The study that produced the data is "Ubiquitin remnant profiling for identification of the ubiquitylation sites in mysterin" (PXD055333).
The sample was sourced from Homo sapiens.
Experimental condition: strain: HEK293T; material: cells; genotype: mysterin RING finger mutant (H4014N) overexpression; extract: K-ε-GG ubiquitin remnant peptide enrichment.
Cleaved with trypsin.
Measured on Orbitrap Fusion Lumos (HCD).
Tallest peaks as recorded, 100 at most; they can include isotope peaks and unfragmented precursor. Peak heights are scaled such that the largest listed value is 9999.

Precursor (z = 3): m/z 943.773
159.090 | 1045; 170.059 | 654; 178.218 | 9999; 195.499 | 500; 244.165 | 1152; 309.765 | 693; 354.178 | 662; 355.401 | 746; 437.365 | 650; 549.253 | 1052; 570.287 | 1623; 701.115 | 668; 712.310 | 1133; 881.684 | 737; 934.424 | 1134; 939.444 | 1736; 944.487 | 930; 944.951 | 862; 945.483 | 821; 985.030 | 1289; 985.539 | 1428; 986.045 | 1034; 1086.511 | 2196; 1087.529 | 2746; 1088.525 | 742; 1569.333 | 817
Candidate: WQFVEK[GG]LQDLDTDYGSGYPNDPK
Est. probability: 0.60
Close rivals: nothing close
Matched peaks:
| m/z | ion |
|---|---|
| 159.090 | imm W |
| 244.165 | y2 |
| 549.253 | y10++ |
| 570.287 | y5 |
| 934.424 | y9 |
| 939.444 | b14-H2O++ |